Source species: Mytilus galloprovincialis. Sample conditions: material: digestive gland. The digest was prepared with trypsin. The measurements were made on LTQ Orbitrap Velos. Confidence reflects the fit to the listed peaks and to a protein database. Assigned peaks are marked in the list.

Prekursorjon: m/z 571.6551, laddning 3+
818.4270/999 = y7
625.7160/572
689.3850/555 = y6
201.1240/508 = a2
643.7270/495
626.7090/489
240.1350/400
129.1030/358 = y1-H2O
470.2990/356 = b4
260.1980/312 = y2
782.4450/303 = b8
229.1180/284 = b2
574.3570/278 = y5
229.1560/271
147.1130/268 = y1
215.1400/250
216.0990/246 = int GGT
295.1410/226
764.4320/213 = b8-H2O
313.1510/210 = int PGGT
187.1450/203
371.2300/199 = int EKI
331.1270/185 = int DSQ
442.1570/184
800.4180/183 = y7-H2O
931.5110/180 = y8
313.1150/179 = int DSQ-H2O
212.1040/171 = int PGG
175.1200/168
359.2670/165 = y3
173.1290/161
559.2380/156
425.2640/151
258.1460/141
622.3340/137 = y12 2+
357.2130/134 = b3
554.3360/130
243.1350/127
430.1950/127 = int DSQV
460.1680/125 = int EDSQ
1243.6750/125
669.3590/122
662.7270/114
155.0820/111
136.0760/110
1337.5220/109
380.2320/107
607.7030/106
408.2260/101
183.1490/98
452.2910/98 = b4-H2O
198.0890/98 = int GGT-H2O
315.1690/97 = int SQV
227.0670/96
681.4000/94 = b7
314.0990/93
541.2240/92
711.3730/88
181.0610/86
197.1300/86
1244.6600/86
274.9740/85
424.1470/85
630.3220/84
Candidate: VEKIPGGTIEDSQVLK
Conf.: very high, 99%
Modified residues: none
Elemental formula: C75H129N19O26
Error: +4.6 ppm
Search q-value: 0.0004
Source protein: T-complex protein 1 subunit gamma (MGAL_10B045518, A0A8B6E7D7)
Observed mass: 1711.943 Da